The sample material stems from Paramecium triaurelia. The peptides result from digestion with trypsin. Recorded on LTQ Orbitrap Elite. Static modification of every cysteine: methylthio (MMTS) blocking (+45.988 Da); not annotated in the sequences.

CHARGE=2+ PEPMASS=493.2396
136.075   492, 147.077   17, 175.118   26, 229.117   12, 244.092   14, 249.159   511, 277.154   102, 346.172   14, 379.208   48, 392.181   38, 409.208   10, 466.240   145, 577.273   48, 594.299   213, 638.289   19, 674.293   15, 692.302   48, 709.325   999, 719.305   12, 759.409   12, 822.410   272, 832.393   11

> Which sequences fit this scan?
1. YLDQSGFR | confident

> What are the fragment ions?
y_1 (175.118) | y_3 (379.208) | y_4 (466.240) | y_5 (594.299) | y_6 (709.325) | y_7 (822.410) | b_2 (277.154) | b_3 (392.181) | y_5-NH3 (577.273) | y_6-NH3 (692.302) | a_2 (249.159) | int(LD) (229.117) | int(DQ) (244.092) | imm. Y (136.075)

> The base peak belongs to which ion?
m/z 709.325 is assigned as y_6, that is, the last 6 residues (DQSGFR), charge 1+.

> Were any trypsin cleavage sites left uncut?
Zero.

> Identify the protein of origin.
60S ribosomal protein L32 (POCTA_138.1.T0030212, A0A8S1SEG3, Paramecium octaurelia), residues 68 to 75; the same sequence is also encoded elsewhere (other genes: 1).

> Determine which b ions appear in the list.
b2 and b3.